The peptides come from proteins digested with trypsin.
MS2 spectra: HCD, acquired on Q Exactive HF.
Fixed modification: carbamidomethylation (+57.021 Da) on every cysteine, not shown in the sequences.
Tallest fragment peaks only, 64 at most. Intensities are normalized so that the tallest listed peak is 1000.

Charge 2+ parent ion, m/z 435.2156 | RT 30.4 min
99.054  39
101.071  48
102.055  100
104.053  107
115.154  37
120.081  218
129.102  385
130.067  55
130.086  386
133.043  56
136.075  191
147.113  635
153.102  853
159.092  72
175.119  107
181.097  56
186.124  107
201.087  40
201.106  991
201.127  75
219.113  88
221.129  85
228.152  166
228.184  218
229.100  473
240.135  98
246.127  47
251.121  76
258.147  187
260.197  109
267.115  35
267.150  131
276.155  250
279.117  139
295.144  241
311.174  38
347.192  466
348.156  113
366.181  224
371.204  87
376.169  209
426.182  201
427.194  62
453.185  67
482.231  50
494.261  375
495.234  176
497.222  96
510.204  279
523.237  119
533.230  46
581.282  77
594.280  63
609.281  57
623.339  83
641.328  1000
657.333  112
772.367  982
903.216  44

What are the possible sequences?
- PMFFAEK	99%

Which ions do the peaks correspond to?
Imm-E: 102.055
Imm-M: 104.053
Imm-F: 120.081
y1-H2O: 129.102
y1-NH3: 130.086
y1: 147.113
int AE: 201.087
a2: 201.106
int FA: 219.113
b2: 229.100
int MF-CO: 251.121
y2-H2O: 258.147
int FF-CO: 267.150
y2: 276.155
int MF: 279.117
int FF: 295.144
y3: 347.192
int FAE: 348.156
int FFA: 366.181
b3: 376.169
int MFF: 426.182
y4: 494.261
int MFFA: 497.222
b4: 523.237
y5: 641.328
y6: 772.367

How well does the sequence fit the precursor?
The expected m/z is 435.2149, making the error +1.5 ppm.

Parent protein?
Annexin A1 (ANXA1, Q8HZM6), residues 275 to 281; number of other genes with the same peptide: 1.